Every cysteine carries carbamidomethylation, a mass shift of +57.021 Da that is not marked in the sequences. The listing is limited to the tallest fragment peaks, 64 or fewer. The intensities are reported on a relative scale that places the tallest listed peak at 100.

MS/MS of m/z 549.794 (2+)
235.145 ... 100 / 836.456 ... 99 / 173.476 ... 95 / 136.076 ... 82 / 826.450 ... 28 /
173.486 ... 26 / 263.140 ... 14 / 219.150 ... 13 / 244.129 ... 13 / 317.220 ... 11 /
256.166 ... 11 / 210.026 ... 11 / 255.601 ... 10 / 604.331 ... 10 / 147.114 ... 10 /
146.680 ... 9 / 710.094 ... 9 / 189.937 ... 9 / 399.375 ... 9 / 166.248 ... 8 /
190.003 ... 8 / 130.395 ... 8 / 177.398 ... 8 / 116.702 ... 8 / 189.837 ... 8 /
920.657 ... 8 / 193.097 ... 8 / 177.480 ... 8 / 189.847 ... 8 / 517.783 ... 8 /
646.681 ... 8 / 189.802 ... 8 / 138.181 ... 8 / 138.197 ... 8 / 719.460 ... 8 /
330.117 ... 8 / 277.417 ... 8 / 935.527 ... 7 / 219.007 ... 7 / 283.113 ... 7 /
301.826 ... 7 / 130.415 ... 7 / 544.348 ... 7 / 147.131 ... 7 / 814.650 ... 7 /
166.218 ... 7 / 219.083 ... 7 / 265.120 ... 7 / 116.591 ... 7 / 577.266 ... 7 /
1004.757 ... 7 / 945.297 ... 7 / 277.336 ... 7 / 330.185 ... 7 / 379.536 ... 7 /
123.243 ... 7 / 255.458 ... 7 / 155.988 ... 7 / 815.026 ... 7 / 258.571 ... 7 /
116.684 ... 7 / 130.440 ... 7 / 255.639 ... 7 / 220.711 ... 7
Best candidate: YVYEQVGIK (0.98)
Elemental formula: C52H79N11O15; Calculated mass: 1097.5757 Da; Matched intensity: 37%; Backbone bonds with an ion: 5 of 8; Stretches of unproven order: Y3-E4, Q5-V6, G7-I8
Annotated peaks:
ion	m/z
immonium Y	136.076
y1	147.114
a2	235.145
b2	263.140
y3	317.220
y5	544.348
y7	836.456
y8	935.527

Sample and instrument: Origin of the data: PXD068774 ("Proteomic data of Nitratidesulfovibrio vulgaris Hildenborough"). Sample: Nitratidesulfovibrio vulgaris str. Hildenborough. Experimental condition: strain: Hildenborough DSM 644; material: whole cell pellet; treatment: no sulfamethoxazole; dose: 0 µM; medium: hydrogen, acetate, sulfate; time: day 31, late stationary phase; extract: tryptic digest of crude extract. The proteins had been digested by trypsin. The instrument was Orbitrap Fusion, and the fragmentation method was HCD.